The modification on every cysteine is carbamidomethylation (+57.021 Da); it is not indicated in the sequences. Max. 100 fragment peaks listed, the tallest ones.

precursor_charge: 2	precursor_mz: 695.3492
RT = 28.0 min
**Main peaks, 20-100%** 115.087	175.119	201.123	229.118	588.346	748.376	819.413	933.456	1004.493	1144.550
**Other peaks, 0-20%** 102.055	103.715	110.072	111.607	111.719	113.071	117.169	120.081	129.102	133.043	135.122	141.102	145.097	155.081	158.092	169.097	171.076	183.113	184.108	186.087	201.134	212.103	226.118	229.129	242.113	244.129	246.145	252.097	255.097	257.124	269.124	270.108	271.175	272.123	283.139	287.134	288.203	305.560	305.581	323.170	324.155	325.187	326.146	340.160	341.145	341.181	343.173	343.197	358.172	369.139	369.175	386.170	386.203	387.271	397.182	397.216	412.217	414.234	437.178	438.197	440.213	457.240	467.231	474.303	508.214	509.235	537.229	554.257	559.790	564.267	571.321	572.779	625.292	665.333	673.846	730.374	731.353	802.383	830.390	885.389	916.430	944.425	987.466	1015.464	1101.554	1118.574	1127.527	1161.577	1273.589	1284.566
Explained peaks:
y1 +R 175.119
y2 +I 288.203
y3 +V 387.271
y4 +S 474.303
y5 +N 588.346
y6 +C 748.376
y7 +A 819.413
y8 +N 933.456
y8 2+ 467.231
y9 +A 1004.493
y10 +R(+0.98) 1161.577
b2 +VE 229.118
b3 +R(+0.98) 386.203
b4 +A 457.240
y1-NH3 158.092
y2-NH3 271.175
y5-NH3 571.321
y6-NH3 731.353
y7-NH3 802.383
y8-NH3 916.430
y9-NH3 987.466
y10-NH3 1144.550
y10-NH3 2+ 572.779
y11-NH3 1273.589
b3-NH3 369.175
b4-NH3 440.213
b5-NH3 554.257
b6-NH3 625.292
a2 201.123
AN internal 186.087
R(+0.98)A-CO internal 201.134
R(+0.98)A internal 229.129
ANA internal 257.124
ER(+0.98)-H2O internal 269.124
ER(+0.98) internal 287.134
ER(+0.98)A-H2O internal 340.160
R(+0.98)AN internal 343.173
ER(+0.98)A internal 358.172
NSVI internal 414.234
imm. E 102.055
imm. C(cam) 133.043
Best candidate: VER(+0.98)ANACNSVIR (90%)
Mass error: +0.6 ppm | Protein match: Sarcoplasmic/endoplasmic reticulum calcium ATPase 1 (Atp2a1, Q8R429) | Location: 465-476 | Protein's organism: Mus musculus | Residues whose order the peaks leave open: V1-E2

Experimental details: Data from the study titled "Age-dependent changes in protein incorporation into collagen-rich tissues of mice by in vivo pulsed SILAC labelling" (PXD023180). Species of origin: Mus musculus. Bone/cartilage: DTT/IAA, 4 M GuHCl, trypsin; plasma and cryomilled skin: urea/SDS extraction, methanol/chloroform precipitation, trypsin; C18 SPE. Nano-LC (50 cm EASY-Spray, 60 min gradient) on Orbitrap Fusion Lumos or Q Exactive HF. Sample details: treatment: pulsed SILAC heavy lysine diet. The digestion used trypsin. Dissociation method: HCD.